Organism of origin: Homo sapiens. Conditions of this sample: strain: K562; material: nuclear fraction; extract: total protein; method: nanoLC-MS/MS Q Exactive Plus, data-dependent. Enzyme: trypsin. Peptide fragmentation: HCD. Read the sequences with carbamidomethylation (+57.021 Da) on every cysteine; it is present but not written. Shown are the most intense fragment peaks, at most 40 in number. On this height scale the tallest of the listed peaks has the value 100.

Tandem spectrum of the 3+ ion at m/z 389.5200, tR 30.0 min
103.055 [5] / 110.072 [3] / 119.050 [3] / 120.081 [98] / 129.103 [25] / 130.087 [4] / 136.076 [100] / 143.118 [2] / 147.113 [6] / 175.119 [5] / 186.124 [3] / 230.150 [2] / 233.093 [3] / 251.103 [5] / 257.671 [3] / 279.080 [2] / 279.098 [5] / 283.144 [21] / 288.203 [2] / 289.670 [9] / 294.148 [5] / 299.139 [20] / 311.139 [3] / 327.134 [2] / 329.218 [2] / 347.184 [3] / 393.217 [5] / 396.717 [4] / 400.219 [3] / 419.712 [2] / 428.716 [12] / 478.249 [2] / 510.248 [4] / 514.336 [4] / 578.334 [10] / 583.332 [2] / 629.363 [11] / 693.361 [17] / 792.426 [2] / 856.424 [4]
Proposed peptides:
- FYYDGKVM[Oxidation]K - fairly confident
Theoretical neutral mass: 1165.5478 Da
Protein's organism: Homo sapiens
Measured neutral mass: 1165.538 Da
Residues the ladder does not order: G5-K6
Fragment assignments: 120.081 -> F immonium | 129.103 -> y1-18 | 130.087 -> y1-17 | 136.076 -> Y immonium | 147.113 -> y1 | 186.124 -> internal-GK | 230.150 -> y2-64 | 251.103 -> internal-YD-28 | 257.671 -> y5-64^2+ | 279.098 -> internal-YD | 283.144 -> a2 | 289.670 -> y5^2+ | 294.148 -> y2 | 299.139 -> internal-YY-28 | 311.139 -> b2 | 327.134 -> internal-YY | 329.218 -> y3-64 | 347.184 -> y6^2+ | 393.217 -> y3 | 396.717 -> y7-64^2+ | 400.219 -> internal-DGKV | 419.712 -> y7-18^2+ | 428.716 -> y7^2+ | 478.249 -> y8-64^2+ | 510.248 -> y8^2+ | 514.336 -> y5-64 | 578.334 -> y5 | 629.363 -> y6-64 | 693.361 -> y6 | 792.426 -> y7-64 | 856.424 -> y7